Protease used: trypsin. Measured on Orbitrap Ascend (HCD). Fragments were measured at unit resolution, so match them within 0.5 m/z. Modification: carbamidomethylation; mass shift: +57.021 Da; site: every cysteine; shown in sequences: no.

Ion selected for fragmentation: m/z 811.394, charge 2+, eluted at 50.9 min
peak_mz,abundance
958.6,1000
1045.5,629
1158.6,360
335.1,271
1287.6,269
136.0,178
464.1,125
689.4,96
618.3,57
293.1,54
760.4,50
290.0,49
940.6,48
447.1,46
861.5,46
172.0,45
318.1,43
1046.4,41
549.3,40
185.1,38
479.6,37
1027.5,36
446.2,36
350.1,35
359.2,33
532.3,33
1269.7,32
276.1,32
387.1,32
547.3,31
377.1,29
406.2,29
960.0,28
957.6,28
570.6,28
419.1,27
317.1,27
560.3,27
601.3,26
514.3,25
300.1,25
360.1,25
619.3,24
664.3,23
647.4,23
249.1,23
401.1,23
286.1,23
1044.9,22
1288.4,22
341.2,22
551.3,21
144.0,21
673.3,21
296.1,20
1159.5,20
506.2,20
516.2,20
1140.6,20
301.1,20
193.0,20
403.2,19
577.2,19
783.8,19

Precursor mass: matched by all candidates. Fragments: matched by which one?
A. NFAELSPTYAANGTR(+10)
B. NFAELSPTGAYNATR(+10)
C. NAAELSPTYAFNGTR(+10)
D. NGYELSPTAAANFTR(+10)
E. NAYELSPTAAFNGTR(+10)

D
Count the b and y ions that match: 2 for A, 2 for B, 2 for C, 17 for D and 3 for E.

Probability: 0.99
Annotation: immonium Y at 136.0, a2 at 144.0, b2 at 172.0, y1 at 185.1, y2 at 286.1, b3-18 at 317.1, b3-17 at 318.1, b3 at 335.1, b4-18 at 446.2, b4-17 at 447.1, b4 at 464.1, y4 at 547.3, a5 at 549.3, b5-17 at 560.3, b5 at 577.2, y5-17 at 601.3, y5 at 618.3, y5 isotope at 619.3, b6-17 at 647.4, b6 at 664.3, y6 at 689.4, y7 at 760.4, y8 at 861.5, y9 at 958.6, y10-18 at 1027.5, y10 at 1045.5, y10 isotope at 1046.4, y11-18 at 1140.6, y11 at 1158.6, y11 isotope at 1159.5, y12-18 at 1269.7, y12 at 1287.6, y12 isotope at 1288.4